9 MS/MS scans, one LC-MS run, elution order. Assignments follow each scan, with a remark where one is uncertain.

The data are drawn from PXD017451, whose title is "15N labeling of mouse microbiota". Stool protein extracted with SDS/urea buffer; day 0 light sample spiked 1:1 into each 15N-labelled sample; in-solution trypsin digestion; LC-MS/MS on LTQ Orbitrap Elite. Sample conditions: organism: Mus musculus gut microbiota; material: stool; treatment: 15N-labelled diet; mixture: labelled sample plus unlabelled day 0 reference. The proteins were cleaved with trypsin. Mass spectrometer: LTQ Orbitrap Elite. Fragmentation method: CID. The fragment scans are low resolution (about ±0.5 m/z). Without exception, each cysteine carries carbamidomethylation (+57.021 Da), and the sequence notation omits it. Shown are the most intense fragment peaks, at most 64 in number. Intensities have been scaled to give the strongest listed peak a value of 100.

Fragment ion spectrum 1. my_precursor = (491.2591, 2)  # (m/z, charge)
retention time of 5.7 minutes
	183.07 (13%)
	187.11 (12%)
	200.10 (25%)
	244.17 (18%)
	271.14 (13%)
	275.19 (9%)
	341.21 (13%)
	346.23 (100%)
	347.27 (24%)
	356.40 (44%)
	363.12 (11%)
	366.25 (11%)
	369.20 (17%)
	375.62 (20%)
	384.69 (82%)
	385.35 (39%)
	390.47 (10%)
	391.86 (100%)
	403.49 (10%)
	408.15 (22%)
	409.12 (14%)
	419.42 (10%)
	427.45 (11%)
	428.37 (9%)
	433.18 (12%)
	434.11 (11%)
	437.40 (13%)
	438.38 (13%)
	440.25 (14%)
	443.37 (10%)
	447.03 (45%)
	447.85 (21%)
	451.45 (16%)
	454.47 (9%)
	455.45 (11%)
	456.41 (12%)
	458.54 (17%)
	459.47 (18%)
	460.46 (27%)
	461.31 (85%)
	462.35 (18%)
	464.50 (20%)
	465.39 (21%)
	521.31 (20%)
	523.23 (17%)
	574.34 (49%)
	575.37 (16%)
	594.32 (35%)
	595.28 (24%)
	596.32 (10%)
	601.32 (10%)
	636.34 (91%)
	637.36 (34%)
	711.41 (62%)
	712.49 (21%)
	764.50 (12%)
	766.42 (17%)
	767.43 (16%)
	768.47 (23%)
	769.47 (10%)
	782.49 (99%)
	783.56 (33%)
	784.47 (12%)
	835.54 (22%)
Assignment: AQAHIN[+0.9840]AGAK
Confidence: very high, 99%
Annotated peaks: 183.07: b2-NH3 | 200.10: b2 | 271.14: b3 | 275.19: y3 | 346.23: y4 | 356.40: y7²⁺ | 391.86: y8²⁺ | 408.15: b4 | 461.31: y5 | 462.35: y5+i | 521.31: b5 | 574.34: y6 | 575.37: y6+i | 636.34: b6 | 637.36: b6+i | 711.41: y7 | 712.49: y7+i | 782.49: y8 | 783.56: y8+i

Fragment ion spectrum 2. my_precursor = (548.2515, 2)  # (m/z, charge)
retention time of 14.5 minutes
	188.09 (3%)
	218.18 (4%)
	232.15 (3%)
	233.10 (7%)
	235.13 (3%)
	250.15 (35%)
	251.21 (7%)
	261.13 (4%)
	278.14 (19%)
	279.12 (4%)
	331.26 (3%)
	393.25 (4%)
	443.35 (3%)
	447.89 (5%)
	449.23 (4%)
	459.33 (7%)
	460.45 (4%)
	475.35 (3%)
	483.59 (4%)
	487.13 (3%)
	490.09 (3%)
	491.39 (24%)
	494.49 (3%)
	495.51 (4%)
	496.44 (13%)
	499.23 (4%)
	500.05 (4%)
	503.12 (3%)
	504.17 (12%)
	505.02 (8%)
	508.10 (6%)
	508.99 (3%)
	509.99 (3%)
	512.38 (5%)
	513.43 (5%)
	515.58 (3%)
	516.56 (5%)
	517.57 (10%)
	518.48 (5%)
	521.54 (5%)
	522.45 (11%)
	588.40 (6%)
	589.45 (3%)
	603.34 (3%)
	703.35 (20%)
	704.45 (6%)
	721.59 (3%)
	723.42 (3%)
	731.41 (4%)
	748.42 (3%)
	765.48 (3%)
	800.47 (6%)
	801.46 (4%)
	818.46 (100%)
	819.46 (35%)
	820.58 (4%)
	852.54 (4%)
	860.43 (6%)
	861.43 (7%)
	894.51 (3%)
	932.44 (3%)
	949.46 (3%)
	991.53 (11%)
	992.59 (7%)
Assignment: YNN[+0.9840]NLEEAK
Confidence: high, 95%
Annotated peaks: 218.18: y2 | 250.15: a2 | 261.13: b2-NH3 | 278.14: b2 | 393.25: b3 | 459.33: y4-NH3 | 490.09: b4-NH3 | 603.34: b5-NH3 | 703.35: y6 | 704.45: y6+i | 731.41: b6-H2O | 800.47: y7-H2O | 818.46: y7 | 819.46: y7+i | 860.43: b7-H2O | 861.43: b7-NH3 | 949.46: b8

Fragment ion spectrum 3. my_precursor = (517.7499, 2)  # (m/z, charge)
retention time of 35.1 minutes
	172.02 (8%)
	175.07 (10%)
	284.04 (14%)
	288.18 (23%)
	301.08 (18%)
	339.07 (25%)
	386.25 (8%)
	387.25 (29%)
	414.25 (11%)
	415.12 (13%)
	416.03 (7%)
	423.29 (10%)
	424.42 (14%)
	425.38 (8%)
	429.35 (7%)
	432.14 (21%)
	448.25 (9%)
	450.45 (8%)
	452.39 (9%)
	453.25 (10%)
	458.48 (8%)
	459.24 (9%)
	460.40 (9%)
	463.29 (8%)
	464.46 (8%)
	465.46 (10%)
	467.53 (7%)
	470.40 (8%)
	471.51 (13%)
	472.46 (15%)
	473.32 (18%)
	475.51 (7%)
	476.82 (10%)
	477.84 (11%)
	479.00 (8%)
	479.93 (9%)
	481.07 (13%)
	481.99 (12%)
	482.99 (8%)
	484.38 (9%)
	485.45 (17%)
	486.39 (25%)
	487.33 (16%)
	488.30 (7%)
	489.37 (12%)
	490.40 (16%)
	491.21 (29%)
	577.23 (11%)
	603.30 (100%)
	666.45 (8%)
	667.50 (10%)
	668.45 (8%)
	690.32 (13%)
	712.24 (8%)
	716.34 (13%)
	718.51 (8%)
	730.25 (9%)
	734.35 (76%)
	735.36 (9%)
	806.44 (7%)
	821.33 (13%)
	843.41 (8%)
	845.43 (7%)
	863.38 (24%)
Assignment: GNEMTDVLR
Confidence: high, 90%
Alternatives: GNEMSEVLR (very low, 10%)
More than one peptide fits the precursor and some of the fragments.
Annotated peaks, taking the likeliest candidate: 172.02: b2 | 175.07: y1 | 284.04: b3-NH3 | 288.18: y2 | 301.08: b3 | 387.25: y3 | 415.12: b4-NH3 | 432.14: b4 | 489.37: y8²⁺ | 603.30: y5 | 716.34: y6-H2O | 730.25: b7-NH3 | 734.35: y6 | 735.36: y6+i | 845.43: y7-H2O | 863.38: y7

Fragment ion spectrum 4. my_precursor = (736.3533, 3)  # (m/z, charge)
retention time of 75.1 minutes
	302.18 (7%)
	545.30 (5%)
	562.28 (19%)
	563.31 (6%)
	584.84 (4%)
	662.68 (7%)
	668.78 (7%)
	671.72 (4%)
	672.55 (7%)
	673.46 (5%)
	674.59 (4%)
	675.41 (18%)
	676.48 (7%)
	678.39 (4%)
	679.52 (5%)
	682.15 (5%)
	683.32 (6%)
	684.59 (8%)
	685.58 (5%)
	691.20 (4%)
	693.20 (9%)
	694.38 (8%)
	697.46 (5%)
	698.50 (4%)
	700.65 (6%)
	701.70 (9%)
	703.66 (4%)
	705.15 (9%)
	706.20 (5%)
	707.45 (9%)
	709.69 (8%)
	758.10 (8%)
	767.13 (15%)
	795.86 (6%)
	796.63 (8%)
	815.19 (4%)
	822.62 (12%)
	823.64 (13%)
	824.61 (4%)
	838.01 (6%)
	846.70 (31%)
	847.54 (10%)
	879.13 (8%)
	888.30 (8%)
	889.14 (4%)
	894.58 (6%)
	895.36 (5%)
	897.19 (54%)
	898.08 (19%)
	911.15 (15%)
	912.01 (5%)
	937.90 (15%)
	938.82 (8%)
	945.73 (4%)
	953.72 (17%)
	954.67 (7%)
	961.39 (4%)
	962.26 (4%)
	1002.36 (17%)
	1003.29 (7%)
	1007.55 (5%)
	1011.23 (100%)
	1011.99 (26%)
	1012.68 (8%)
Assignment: SVDLTTDLHSMGQFIQDGSR
Confidence: very high, 99%
Annotated peaks: 562.28: y5 | 563.31: y5+i | 675.41: y6 | 676.48: y6+i | 693.20: b13²⁺ | 707.45: y19³⁺ | 767.13: b14²⁺ | 822.62: y7 | 823.64: b15²⁺ | 846.70: y15²⁺ | 897.19: y16²⁺ | 953.72: y17²⁺ | 1007.55: y9 | 1011.23: y18²⁺

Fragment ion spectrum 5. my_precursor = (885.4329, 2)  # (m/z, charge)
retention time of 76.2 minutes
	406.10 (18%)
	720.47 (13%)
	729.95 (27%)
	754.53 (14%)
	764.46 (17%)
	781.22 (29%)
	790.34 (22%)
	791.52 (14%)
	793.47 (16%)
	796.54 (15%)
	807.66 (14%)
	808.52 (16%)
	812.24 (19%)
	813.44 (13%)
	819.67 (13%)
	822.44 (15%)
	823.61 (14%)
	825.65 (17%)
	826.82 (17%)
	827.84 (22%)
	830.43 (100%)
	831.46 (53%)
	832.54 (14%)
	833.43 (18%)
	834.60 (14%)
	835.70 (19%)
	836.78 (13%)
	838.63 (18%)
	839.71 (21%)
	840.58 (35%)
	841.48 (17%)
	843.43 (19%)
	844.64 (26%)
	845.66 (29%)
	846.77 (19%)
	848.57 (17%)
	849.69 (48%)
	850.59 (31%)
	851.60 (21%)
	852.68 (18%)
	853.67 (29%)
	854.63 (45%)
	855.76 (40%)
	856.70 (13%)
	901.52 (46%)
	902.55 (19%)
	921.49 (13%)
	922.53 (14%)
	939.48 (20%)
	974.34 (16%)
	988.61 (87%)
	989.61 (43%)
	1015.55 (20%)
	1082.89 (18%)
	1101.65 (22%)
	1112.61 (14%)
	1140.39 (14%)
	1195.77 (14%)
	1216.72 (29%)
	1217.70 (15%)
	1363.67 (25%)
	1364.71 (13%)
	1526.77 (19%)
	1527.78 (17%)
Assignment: NQYFDISAPWETGLK selected as M+1
Confidence: very high, 99%
Annotated peaks: 406.10: b3 | 764.46: b6-NH3 | 781.22: b6 | 830.43: y7 | 831.46: y7+i | 901.52: y8 | 902.55: y8+i | 921.49: b8-H2O | 922.53: b8-NH3 | 939.48: b8 | 988.61: y9 | 989.61: y9+i | 1101.65: y10 | 1216.72: y11 | 1217.70: y11+i | 1363.67: y12 | 1364.71: y12+i | 1526.77: y13 | 1527.78: y13+i

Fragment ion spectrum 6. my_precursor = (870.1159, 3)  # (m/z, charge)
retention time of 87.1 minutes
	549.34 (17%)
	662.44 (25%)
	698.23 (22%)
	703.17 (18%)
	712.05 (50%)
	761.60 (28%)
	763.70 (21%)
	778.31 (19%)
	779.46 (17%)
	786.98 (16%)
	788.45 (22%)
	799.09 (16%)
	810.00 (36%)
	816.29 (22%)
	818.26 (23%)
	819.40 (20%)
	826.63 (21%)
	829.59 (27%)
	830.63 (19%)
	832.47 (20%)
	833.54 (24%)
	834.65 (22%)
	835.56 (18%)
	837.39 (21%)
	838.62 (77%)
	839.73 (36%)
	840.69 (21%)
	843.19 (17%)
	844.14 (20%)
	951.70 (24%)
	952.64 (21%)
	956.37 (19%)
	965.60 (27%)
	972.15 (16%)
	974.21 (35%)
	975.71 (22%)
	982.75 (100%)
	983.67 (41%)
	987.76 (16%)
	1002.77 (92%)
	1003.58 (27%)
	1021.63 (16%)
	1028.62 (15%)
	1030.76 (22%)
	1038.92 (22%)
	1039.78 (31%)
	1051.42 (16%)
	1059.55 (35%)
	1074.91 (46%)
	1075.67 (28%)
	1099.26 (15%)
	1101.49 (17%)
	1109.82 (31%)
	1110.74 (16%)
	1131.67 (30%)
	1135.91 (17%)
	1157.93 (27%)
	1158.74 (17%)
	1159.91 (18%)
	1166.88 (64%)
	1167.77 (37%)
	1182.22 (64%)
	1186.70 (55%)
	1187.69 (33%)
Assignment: YLNTLTNLGPSPEPNLTVLWSTR plus a sodium ion in place of a proton (+21.982 Da), site not determined
Confidence: high, 90%
Annotated peaks: 549.34: y4 | 662.44: y5 | 712.05: b13²⁺ | 761.60: y6 or y13²⁺ | 810.00: y14²⁺ | 838.62: y15²⁺ | 974.21: b18²⁺ | 975.71: y8 | 1002.77: y18²⁺ | 1030.76: b19²⁺ | 1059.55: y19²⁺ | 1109.82: y20²⁺ | 1166.88: y21²⁺ | 1186.70: y10 | 1187.69: y10+i

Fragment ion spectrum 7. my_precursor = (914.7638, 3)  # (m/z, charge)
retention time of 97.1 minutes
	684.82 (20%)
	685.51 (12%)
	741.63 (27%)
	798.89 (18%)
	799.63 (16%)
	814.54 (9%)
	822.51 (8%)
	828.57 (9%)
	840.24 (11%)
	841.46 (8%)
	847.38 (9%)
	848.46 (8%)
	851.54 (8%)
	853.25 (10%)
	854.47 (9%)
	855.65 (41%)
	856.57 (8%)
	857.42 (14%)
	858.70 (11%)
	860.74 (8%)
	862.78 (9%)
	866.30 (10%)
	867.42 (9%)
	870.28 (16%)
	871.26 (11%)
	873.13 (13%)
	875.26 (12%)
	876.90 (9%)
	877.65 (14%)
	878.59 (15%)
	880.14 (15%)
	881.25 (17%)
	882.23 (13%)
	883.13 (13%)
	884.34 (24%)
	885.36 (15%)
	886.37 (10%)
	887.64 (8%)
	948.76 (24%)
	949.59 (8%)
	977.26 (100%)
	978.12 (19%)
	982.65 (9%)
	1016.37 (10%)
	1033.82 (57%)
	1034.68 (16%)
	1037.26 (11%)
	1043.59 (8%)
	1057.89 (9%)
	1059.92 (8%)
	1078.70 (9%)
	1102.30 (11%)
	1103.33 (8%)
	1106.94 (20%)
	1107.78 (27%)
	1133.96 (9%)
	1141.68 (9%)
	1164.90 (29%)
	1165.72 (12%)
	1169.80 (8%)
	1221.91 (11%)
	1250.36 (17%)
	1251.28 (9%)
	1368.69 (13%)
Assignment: N[+0.9840]GAGNDFLGWIDLPVDYDKEEFAR
Confidence: low, 60%
Alternatives: NGAGN[+0.9840]DFLGWIDLPVDYDKEEFAR (very low, 20%); NGAGNDFLGWIDLPVDYDKEEFAR selected as M+1 (very low, 10%)
A deamidated peptide is hard to tell from a heavier isotope of the unmodified one.
Annotated peaks, taking the likeliest candidate: 741.63: y12²⁺ | 798.89: y13²⁺ | 847.38: b9 | 855.65: y14²⁺ | 948.76: y15²⁺ | 977.26: y16²⁺ | 982.65: b18²⁺ | 1016.37: b10-NH3 | 1033.82: y17²⁺ | 1164.90: y19²⁺ | 1221.91: y20²⁺ | 1250.36: y21²⁺ | 1368.69: y11

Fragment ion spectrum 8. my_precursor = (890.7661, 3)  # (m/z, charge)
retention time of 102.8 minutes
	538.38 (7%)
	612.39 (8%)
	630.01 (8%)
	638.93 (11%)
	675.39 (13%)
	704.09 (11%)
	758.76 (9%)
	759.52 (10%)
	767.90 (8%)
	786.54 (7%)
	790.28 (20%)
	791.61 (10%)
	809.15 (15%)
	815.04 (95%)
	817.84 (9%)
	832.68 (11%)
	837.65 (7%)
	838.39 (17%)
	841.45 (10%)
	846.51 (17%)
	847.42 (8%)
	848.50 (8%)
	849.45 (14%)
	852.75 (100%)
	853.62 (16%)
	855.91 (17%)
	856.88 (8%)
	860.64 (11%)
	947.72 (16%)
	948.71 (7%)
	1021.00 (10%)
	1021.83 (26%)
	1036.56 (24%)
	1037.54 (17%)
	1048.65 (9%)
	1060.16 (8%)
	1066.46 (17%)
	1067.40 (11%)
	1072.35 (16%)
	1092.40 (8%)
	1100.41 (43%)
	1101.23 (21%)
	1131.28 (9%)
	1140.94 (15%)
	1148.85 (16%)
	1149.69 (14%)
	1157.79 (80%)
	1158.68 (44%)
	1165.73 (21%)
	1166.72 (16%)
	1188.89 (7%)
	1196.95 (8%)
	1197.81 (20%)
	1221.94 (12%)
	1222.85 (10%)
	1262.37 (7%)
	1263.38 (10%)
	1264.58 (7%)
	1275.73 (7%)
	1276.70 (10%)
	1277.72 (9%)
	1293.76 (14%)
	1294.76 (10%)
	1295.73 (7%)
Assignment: DLKN[+0.9840]GTFTEEQIQEFVDHFIMK
Confidence: high, 95%
Annotated peaks: 538.38: y4 | 612.39: b6-H2O | 675.39: y5 | 704.09: y11²⁺ | 767.90: y12²⁺ | 790.28: y6 | 815.04: y20³⁺ | 817.84: b14²⁺ | 832.68: y13²⁺ | 852.75: y21³⁺ | 947.72: y15²⁺ | 1021.00: y16²⁺ | 1036.56: y8 | 1037.54: y8+i | 1100.41: y18²⁺ | 1140.94: b19²⁺ | 1157.79: y19²⁺ | 1165.73: y9 | 1166.72: y9+i | 1221.94: y20²⁺ | 1275.73: y10-H2O | 1276.70: y10-NH3 | 1277.72: y10-NH3+i | 1293.76: y10 | 1294.76: y10+i

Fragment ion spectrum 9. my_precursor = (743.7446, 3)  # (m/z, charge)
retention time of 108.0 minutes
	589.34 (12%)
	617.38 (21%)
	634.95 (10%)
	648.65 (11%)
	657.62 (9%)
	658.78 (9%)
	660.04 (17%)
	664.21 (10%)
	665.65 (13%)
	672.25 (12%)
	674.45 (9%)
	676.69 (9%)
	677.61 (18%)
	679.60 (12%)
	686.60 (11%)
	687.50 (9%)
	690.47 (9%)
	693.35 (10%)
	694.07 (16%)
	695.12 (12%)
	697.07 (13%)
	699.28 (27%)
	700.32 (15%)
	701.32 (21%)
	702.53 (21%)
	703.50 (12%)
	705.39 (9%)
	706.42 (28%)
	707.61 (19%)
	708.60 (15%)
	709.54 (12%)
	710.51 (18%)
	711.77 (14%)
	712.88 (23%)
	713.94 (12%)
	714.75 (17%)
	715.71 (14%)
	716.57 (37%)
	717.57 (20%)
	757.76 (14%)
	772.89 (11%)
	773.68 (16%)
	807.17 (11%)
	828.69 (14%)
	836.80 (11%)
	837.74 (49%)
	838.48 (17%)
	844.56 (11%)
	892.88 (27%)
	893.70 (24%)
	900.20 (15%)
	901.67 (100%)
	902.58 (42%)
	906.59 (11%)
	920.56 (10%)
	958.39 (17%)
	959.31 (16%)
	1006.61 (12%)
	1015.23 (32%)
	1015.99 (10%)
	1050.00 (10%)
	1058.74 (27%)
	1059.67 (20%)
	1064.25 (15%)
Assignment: ISNIQEILPLLEQVVQSGAR, carrying a sodium ion in place of a proton (+21.982 Da) at an undetermined site
Confidence: high, 90%
Annotated peaks: 617.38: y6 | 716.57: y7 | 717.57: y7+i | 757.76: b13²⁺ | 807.17: b14²⁺ | 837.74: y15²⁺ | 844.56: y8 | 901.67: y16²⁺ | 958.39: y17²⁺ | 1015.23: y18²⁺ | 1058.74: y19²⁺